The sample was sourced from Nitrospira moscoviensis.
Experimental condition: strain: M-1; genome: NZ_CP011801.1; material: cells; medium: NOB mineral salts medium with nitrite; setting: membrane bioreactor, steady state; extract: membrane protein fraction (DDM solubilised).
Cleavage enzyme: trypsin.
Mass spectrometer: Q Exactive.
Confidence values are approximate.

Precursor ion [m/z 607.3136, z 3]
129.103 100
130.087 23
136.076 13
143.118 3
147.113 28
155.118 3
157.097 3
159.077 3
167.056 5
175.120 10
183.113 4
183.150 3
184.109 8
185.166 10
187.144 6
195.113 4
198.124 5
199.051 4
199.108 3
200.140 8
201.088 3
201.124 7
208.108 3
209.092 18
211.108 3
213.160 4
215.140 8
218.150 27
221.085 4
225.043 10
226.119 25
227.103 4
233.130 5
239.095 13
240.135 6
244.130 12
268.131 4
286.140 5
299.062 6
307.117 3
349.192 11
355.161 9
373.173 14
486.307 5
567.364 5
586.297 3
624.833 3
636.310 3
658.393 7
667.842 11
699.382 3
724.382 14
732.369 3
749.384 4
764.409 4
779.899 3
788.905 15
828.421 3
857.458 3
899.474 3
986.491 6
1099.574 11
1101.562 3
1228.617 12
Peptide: DKELSGLRGDLSAEMAK (confidence 99%)
Mods: none
Monoisotopic mass: 1818.9146 Da
Precursor mass error: +2.4 ppm
Protein match: Putative Outer membrane protein, OmpA/MotB family (NITMOv2_0198, A0A0K2G6R5)
Protein positions: 252-268
Precursor neutral mass: 1818.919 Da
Order not fixed by the main ion series: D1-K2, S5-D10, S12-E14
Fragment matches:
* 129.103 = y1-H2O
* 130.087 = y1-NH3
* 147.113 = y1
* 200.140 = y2-H2O
* 201.124 = y2-NH3
* 218.150 = y2
* 226.119 = b2-H2O
* 227.103 = b2-NH3
* 244.130 = b2
* 286.140 = int GDL
* 349.192 = y3
* 355.161 = b3-H2O
* 373.173 = b3
* 636.310 = y6
* 667.842 = y13++
* 724.382 = y14++
* 749.384 = y7
* 779.899 = y15-H2O++
* 788.905 = y15++